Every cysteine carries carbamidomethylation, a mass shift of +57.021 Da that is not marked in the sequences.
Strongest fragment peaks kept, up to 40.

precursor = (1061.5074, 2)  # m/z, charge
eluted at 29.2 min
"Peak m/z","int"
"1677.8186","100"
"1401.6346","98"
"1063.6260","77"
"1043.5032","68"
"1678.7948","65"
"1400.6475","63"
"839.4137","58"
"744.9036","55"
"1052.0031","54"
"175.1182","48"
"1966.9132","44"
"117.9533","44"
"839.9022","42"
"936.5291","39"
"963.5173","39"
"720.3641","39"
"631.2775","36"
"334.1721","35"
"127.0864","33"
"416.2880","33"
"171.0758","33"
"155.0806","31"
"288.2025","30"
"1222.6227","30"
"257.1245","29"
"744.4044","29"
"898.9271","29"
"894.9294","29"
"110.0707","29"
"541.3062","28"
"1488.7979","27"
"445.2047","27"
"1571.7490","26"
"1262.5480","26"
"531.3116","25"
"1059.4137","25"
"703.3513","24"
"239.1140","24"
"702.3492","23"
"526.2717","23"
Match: TSQQPLEQCDFKEN(deam)GLVK, toss-up, 55%
Annotated peaks: 171.0758 is b2-18, 416.2880 is y4, 445.2047 is b4, 531.3116 is y5, 839.4137 is y14^2+, 894.9294 is y15-17^2+, 1677.8186 is y14

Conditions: The sample was obtained from Bos taurus. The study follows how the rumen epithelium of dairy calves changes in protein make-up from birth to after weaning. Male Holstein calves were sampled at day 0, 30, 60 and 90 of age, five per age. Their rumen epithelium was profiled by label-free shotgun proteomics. Conditions of this sample: strain: Holstein; material: rumen epithelium. The protease here was trypsin. MS instrument: Q Exactive HF | fragmentation: HCD.